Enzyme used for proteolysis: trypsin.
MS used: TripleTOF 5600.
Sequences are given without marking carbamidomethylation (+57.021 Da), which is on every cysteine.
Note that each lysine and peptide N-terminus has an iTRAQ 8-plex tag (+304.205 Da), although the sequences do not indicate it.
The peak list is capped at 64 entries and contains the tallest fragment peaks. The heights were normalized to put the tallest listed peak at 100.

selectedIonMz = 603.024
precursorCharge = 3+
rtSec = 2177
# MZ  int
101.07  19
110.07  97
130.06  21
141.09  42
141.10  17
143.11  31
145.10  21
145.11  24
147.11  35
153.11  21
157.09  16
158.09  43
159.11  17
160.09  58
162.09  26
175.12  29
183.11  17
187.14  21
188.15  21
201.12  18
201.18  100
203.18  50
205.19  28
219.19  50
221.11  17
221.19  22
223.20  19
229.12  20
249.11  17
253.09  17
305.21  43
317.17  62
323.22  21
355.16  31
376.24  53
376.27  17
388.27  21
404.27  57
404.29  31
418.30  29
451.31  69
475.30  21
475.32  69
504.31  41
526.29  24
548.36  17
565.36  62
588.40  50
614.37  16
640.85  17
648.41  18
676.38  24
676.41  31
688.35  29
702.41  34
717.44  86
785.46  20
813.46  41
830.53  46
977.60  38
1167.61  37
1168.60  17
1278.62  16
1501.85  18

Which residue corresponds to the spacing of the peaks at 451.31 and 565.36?
Measured gap 114.05 versus residue mass 114.04: a match to asparagine (N).

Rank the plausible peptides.
VALEIFQHNK 99%

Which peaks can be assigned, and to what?
imm(Q) = 101.07, imm(H) = 110.07, tag ion = 305.21, y1 = 451.31, b2 = 475.32, y2 = 565.36, b3 = 588.40, y3 = 702.41, b4 = 717.44, y4-NH3 = 813.46, b5 = 830.53, b6 = 977.60